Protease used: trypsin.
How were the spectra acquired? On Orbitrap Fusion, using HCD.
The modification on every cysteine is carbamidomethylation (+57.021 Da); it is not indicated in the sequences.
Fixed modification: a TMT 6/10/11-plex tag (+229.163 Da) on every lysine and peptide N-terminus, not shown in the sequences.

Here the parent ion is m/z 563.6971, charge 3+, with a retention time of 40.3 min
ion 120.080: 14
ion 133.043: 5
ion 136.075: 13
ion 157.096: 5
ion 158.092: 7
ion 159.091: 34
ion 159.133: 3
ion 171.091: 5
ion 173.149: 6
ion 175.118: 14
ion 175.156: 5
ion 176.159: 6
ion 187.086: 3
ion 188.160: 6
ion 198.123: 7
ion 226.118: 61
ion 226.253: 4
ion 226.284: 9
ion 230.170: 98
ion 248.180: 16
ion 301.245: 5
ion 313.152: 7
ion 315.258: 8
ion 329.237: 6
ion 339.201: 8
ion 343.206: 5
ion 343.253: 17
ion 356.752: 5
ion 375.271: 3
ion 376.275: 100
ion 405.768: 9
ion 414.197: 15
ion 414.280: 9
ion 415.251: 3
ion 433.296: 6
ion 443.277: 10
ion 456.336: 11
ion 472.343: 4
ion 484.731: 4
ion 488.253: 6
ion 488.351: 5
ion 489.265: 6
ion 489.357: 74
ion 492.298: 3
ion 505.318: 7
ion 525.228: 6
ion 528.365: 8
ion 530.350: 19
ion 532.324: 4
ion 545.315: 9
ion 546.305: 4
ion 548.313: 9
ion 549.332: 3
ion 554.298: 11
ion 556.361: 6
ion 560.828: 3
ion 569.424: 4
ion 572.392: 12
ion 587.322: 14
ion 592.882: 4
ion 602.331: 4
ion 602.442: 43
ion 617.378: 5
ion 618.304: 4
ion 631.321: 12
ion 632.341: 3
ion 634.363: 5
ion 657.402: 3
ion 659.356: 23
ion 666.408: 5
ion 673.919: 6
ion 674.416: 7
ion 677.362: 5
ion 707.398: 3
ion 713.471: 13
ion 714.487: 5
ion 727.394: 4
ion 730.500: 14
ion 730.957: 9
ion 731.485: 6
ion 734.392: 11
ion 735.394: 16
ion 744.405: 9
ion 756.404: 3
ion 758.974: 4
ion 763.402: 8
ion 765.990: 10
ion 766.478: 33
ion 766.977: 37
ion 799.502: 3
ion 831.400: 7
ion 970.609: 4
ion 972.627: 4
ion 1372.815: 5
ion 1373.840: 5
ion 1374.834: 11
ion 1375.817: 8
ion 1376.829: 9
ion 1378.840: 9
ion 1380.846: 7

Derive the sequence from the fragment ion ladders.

The precursor's neutral mass is 1688.069 Da, given m/z 563.6971 and charge 3+.

Reading from the C-terminal end, the y series starts at water plus a proton (19.018):
y1 376.275: +357.257 = K(+229.16)
y2 505.318: +129.043 = E
y3 634.363: +129.045 = E
y4 763.402: +129.039 = E
Gap from the last y ion to MH+: 925.67 = a gap (residues unknown)

b series, N-terminal end first, starting from the mass of a proton (1.007):
b1 343.253: +342.246 = L/I with the terminal +229.16
b2 456.336: +113.083 = L/I
b3 569.424: +113.088 = L/I

Given the precursor mass, the b ion at 569.424 and the y ion at 763.402 break bonds that are 357.26 apart: K(+229.16)

The peptide that matches is LLIKEEEK, with a calculated mass of 1688.069 Da. The masses do not tell L from I, so that choice is not read from the ladders.

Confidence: 0.99
Annotation:
230.17: tag ion
315.26: a1+
343.25: b1+
376.28: y1+
456.34: b2+
505.32: y2+
528.37: b5++
560.83: y5++
569.42: b3+
592.88: b6++
617.38: y6++
634.36: y3+
657.40: b7++
673.92: y7++
674.42: y7++ 13C
763.40: y4+